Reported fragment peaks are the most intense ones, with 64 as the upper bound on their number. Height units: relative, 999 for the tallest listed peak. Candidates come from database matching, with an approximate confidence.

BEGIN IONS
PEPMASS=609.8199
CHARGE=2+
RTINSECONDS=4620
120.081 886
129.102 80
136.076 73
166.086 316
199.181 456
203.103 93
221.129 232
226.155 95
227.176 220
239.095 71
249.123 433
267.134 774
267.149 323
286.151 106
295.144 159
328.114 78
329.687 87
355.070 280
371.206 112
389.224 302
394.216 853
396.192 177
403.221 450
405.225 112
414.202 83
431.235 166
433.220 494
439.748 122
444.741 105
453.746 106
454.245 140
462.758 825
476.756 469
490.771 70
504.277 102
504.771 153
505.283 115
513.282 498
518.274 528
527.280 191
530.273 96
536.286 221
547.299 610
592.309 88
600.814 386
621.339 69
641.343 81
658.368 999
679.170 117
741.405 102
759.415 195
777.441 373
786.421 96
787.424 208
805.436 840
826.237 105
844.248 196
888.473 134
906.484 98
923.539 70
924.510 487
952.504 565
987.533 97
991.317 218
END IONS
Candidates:
- REFPKFFTF, probability 99%
Mods: none
Mass error: +1.6 ppm
Species: Homo sapiens
Precursor neutral mass: 1217.625 Da
Order taken from the database: R1-E2
Annotated peaks: {"b5": 658.368, "immonium F": 120.081, "b6-H2O^2": 394.216, "b6": 805.436, "y2": 267.134, "b7": 952.504, "b8-H2O^2": 518.274, "b3": 433.220, "a7": 924.510, "b7^2": 476.756, "b6^2": 403.221, "y2-H2O": 249.123, "precursor-H2O^2": 600.814, "a6": 777.441, "internal FF-CO": 267.149, "y1": 166.086, "b6-H2O": 787.424, "b8^2": 527.280, "y3-H2O": 396.192, "internal FF": 295.144, "a3": 405.225, "b2": 286.151, "y6": 786.421, "b4": 530.273, "internal PK": 226.155, "b5^2": 329.687, "y3": 414.202, "b5-NH3": 641.343, "internal PKFFT": 621.339}

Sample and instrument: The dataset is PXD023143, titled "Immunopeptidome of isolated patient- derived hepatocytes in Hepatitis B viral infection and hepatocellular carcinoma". Source organism: Homo sapiens. Conditions of this sample: extract: HLA-I bound peptides (immunoprecipitation). Proteolytic digestion was not part of the sample preparation. These are HCD spectra acquired on Orbitrap Fusion Lumos.